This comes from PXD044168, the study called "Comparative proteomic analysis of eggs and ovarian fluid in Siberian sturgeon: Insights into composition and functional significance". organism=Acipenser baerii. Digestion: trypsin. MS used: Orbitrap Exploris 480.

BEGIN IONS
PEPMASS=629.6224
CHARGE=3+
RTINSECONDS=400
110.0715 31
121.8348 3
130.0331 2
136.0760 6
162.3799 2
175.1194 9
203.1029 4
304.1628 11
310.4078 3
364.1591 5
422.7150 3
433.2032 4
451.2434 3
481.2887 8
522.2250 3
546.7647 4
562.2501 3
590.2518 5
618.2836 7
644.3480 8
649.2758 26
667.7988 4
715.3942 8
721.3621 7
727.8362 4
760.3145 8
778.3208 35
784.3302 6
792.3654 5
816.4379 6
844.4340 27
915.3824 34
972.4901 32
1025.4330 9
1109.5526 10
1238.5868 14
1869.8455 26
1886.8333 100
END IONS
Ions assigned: 175.1194 y1 +R | 304.1628 y2 +E | 433.2032 y3 +E | 562.2501 y4 +E | 649.2758 y5 +S | 778.3208 y6 +E | 915.3824 y7 +H | 522.2250 y8++ +Q | 481.2887 b4 | 644.3480 b5 +Y | 715.3942 b6 +A | 844.4340 b7 +E | 422.7150 b7++ | 972.4901 b8 +Q | 1109.5526 b9 +H | 1238.5868 b10 +E | 727.8362 b12++ +SE | 792.3654 b13++ +E | 760.3145 y6-H2O | 1025.4330 y8-H2O | 546.7647 b9-NH3++ | 816.4379 a7 | 110.0715 imm(H) | 136.0760 imm(Y)
Peptide candidates:
  RPVQYAEQHESEEER | very likely, 90%
Molecular formula: C78H119N25O30; Precursor mass error: -5.3 ppm; Explained intensity: 63%; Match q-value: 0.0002; Residues whose order the peaks leave open: R1-Q4